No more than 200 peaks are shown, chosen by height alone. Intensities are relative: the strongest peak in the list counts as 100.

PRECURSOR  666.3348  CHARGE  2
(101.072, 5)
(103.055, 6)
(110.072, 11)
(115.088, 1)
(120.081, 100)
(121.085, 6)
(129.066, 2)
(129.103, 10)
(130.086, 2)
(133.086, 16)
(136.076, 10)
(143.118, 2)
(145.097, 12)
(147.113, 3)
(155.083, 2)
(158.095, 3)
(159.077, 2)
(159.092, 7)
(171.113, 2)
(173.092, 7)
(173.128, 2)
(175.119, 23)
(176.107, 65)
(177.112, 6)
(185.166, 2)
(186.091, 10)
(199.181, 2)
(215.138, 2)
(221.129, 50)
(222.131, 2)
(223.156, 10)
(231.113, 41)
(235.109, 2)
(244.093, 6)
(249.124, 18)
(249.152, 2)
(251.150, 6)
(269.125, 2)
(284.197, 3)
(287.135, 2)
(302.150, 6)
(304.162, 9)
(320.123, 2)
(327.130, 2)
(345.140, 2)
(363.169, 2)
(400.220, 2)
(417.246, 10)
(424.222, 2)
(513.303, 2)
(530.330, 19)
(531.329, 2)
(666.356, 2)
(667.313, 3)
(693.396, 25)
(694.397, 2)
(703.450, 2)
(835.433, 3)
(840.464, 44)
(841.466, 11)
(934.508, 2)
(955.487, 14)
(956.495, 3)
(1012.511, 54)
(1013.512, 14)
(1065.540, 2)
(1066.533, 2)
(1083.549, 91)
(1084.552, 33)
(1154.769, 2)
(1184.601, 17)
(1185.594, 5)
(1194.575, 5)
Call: FTAGDFYLLER
Match probability: 99%
Modifications: none; Formula: C63H90N14O18; Calculated mass: 1330.6558 Da; Backbone bonds with an ion: 10 of 10; Order not shown by the fragments: none
Interpreted peaks: imm(F) = 120.081, y9 = 1083.549, y8 = 1012.511, a2 = 221.129, y6 = 840.464, b2-H2O = 231.113, y9 13C = 1084.552, y5 = 693.396, y1 = 175.119, y4 = 530.330, b2 = 249.124, y10 = 1184.601, y7 = 955.487, y8 13C = 1013.512, int(TA-CO) = 145.097, y6 13C = 841.466, y3 = 417.246, imm(Y) = 136.076, y2 = 304.162, int(TA) = 173.092, b3-H2O = 302.150, imm(F) 13C = 121.085, int(AGD) = 244.093, int(AG-CO) = 101.072, y10 13C = 1185.594, y7 13C = 956.495, y1-NH3 = 158.095, int(FYL) = 424.222, y3-NH3 = 400.220, y5 13C = 694.397, int(TAGD) = 345.140, y2-NH3 = 287.135, int(TA-H2O) = 155.083, y4 13C = 531.329, y9-H2O = 1065.540, a2 13C = 222.131, int(GDF) = 320.123, y4-NH3 = 513.303, int(AG) = 129.066

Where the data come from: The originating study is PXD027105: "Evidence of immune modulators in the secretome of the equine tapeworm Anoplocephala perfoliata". Recorded for this sample: organism: Anoplocephala perfoliata; material: excretory-secretory products (culture supernatant of adult worms); medium: supplemented DMEM; time: 5 h in vitro maintenance. The protein sample was treated with trypsin for digestion. Mass spectrometer: Q Exactive HF.